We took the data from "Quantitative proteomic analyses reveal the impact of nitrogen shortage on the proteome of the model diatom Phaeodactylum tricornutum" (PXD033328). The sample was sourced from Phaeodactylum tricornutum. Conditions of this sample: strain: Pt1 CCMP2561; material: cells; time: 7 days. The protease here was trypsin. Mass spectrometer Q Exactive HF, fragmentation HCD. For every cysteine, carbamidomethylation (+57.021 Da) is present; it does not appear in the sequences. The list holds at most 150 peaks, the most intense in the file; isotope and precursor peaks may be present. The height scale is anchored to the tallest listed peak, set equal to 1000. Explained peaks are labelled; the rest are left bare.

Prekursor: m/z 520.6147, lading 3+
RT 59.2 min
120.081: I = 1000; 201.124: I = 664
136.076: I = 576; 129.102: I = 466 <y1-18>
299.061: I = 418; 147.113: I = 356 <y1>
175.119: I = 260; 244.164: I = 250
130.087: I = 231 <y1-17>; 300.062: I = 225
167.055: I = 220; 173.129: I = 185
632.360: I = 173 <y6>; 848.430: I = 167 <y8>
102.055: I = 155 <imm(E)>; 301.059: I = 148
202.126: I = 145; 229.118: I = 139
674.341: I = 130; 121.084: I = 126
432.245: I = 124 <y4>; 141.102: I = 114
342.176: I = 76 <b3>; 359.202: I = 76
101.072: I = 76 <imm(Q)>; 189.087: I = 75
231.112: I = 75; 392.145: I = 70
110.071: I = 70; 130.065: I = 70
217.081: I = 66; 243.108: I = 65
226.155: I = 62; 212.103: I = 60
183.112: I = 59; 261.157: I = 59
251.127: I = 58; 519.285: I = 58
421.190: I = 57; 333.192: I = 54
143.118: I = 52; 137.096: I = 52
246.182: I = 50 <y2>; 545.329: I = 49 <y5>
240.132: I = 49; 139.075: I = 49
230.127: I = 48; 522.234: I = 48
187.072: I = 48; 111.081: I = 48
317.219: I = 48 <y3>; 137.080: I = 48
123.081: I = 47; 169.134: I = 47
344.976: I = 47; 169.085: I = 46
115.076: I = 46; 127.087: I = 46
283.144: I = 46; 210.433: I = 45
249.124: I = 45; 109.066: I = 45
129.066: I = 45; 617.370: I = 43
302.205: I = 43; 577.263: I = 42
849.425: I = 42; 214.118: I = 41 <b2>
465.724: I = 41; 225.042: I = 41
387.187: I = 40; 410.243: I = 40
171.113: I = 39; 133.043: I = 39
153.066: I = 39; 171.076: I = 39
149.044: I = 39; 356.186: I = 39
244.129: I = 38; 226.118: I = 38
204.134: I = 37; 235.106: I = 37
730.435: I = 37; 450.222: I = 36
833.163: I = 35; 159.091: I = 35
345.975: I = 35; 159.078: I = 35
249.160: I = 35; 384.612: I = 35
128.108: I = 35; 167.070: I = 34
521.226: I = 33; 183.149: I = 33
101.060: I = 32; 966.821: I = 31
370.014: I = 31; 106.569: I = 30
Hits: {"VNQIGSISESIDAVK": 0.90}
Modifications: none; Calculated mass: 1558.8203 Da; Share of listed intensity explained: 20%; Cleavages seen: 9 of 14; Stretches of unproven order: V1-N2, I4-I7, S8-E9